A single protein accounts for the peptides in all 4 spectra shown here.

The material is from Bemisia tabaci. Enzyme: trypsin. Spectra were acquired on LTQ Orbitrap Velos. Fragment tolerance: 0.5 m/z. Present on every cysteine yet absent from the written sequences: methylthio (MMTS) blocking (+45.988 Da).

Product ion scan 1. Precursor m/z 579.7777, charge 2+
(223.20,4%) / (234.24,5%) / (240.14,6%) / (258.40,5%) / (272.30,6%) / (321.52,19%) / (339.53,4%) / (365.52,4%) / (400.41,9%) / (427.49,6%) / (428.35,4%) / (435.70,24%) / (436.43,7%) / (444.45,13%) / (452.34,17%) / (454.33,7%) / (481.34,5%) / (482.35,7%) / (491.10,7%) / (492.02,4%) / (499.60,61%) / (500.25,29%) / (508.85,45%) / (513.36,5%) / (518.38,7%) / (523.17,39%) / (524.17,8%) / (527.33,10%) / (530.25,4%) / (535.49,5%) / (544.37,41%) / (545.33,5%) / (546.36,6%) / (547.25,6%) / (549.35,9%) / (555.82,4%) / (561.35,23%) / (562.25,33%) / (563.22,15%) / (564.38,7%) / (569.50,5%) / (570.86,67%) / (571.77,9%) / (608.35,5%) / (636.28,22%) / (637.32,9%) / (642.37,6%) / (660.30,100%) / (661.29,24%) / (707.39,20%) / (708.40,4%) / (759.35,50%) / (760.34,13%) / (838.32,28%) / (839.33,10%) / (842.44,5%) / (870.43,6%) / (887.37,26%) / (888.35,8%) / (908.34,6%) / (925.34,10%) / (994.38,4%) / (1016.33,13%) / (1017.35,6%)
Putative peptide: AAEQVHAMSSK [very likely, 90%]
Ion assignments: 660.30 -> y6, 570.86 -> p-H2O 2+, 759.35 -> y7, 508.85 -> y9 2+, 544.37 -> y10 2+, 523.17 -> y5, 838.32 -> b8, 887.37 -> y8, 661.29 -> y6 iso1, 636.28 -> b6, 707.39 -> b7, 452.34 -> y4, 1016.33 -> y9, 444.45 -> y8 2+, 760.34 -> y7 iso1, 925.34 -> b9, 839.33 -> b8 iso1, 637.32 -> b6 iso1, 524.17 -> y5 iso1, 888.35 -> y8 iso1, 642.37 -> y6-H2O, 1017.35 -> y9 iso1, 908.34 -> b9-NH3, 870.43 -> y8-NH3, 481.34 -> b5-H2O, 234.24 -> y2, 708.40 -> b7 iso1, 994.38 -> b10-H2O

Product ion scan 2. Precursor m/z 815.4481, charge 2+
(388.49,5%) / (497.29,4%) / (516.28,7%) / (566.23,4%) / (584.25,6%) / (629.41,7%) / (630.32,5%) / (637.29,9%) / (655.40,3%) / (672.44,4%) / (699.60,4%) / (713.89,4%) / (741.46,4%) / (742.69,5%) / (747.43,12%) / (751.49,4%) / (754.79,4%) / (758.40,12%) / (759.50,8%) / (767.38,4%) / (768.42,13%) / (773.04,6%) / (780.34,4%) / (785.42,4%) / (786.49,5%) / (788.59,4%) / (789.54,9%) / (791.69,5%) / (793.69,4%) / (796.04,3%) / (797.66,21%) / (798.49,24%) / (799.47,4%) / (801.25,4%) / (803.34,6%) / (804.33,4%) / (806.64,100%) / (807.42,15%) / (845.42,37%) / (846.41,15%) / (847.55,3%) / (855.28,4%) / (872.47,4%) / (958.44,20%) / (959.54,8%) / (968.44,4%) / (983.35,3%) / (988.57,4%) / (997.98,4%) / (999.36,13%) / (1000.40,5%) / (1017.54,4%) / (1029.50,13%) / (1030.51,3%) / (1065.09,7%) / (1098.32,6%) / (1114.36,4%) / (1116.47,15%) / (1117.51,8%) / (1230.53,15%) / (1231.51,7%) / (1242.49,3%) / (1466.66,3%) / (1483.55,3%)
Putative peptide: QSALNSALSELQQLK [near certain, 99%]
Ion assignments: 806.64 -> p-H2O 2+, 845.42 -> y7, 958.44 -> y8, 1230.53 -> y11, 1116.47 -> y10, 846.41 -> y7 iso1, 768.42 -> b8-NH3, 1029.50 -> y9, 758.40 -> y6, 1117.51 -> y10 iso1, 959.54 -> y8 iso1, 629.41 -> y5, 516.28 -> y4, 1231.51 -> y11 iso1, 584.25 -> b6-NH3, 855.28 -> b9-NH3, 497.29 -> b5-NH3, 767.38 -> b8-H2O, 751.49 -> y14 2+, 785.42 -> b8, 872.47 -> b9, 983.35 -> b10-H2O, 1466.66 -> b14-NH3, 1030.51 -> y9 iso1, 1242.49 -> b12

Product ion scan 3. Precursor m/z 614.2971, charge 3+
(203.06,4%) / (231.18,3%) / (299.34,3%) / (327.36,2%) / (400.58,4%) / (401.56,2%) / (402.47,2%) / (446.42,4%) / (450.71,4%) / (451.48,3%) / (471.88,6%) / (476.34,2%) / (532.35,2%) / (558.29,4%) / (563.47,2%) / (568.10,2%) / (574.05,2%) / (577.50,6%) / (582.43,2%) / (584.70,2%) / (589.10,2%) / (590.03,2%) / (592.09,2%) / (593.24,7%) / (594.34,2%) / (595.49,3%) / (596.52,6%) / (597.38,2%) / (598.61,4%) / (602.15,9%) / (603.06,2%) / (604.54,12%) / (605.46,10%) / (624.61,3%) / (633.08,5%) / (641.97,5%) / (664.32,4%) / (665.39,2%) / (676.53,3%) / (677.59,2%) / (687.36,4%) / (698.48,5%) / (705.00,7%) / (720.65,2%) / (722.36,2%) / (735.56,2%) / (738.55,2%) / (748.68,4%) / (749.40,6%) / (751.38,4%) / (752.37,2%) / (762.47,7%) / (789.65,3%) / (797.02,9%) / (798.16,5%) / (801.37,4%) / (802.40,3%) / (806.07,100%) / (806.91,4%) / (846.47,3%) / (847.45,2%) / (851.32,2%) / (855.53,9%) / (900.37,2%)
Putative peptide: MVSDGSGKVEEEFTVAR [near certain, 99%]
Ion assignments: 806.07 -> y15 2+, 604.54 -> y10 2+, 797.02 -> y15-H2O 2+, 855.53 -> y16 2+, 705.00 -> y13 2+, 633.08 -> y11 2+, 446.42 -> y4, 231.18 -> b2, 676.53 -> y12 2+

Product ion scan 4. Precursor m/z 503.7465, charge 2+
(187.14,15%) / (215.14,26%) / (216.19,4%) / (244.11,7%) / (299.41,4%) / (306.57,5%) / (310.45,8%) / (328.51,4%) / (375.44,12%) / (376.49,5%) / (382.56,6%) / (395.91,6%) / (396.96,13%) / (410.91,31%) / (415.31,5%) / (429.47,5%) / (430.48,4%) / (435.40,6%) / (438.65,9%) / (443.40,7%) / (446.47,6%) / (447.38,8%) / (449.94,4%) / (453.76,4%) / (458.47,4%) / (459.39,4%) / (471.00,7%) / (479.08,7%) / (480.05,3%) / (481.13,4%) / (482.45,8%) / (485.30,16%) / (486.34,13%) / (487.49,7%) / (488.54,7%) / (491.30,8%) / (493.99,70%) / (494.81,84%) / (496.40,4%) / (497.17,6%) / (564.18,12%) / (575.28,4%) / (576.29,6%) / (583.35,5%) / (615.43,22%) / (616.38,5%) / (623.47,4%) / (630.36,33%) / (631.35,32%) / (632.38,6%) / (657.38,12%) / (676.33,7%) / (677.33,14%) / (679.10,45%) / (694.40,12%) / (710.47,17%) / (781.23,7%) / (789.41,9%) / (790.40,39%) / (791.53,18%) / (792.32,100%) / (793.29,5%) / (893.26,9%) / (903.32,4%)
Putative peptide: LTLDEEMR [near certain, 99%]
Ion assignments: 792.32 -> y6, 494.81 -> p-H2O 2+, 679.10 -> y5, 215.14 -> b2, 187.14 -> a2, 396.96 -> y6 2+, 564.18 -> y4, 893.26 -> y7, 793.29 -> y6 iso1

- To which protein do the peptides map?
  Kinesin-like protein (BEMITA_LOCUS9268, A0A9P0ADR2).

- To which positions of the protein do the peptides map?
  QSALNSALSELQQLK (541-555), MVSDGSGKVEEEFTVAR (591-607), AAEQVHAMSSK (692-702), LTLDEEMR (959-966).

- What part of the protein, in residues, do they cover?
  51 of 980 residues (5%).